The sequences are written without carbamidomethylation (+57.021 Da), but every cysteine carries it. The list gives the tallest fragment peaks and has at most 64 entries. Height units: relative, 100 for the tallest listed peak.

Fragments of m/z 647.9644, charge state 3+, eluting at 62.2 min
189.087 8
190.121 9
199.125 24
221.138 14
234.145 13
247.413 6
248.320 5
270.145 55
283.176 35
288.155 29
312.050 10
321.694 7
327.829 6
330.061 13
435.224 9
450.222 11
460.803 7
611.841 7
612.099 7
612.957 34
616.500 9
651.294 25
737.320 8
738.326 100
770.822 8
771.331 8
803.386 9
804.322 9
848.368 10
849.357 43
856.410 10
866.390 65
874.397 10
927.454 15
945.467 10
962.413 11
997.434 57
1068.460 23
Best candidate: STVLTN(+0.98)GEAAMQSSNSESK
Reliability: near certain
Intensity explained: 66%
Cleavages seen: 11 of 18
Protein match: ATP-dependent RNA helicase DDX18 (DDX18, Q9NVP1)
Organism: Homo sapiens
Residues whose order the peaks leave open: S1-T2, T5-E8, S14-N15, S16-E17, S18-K19
What each peak is:
- b2, 189.09
- y2, 234.15
- b3-H2O, 270.15
- b3, 288.16
- y4, 450.22
- y6, 651.29
- y7, 738.33
- y15++, 771.33
- b8, 803.39
- y8-H2O, 848.37
- y8-NH3, 849.36
- b9-H2O, 856.41
- y8, 866.39
- b10-H2O, 927.45
- b10, 945.47
- y9, 997.43
- y10, 1068.46

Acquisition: Sample source (organism): Homo sapiens. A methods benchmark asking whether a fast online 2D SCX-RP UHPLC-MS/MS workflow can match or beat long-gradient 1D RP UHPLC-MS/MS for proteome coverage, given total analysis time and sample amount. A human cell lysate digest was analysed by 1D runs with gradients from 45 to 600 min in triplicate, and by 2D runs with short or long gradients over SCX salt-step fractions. Sample conditions: run type: fraction series; material: cell lysate tryptic digest; method: 2D SCX-RP UHPLC-MS/MS, long gradients; fraction: SCX 5 mM salt step. Proteolysis: trypsin. Peptides were fragmented with HCD.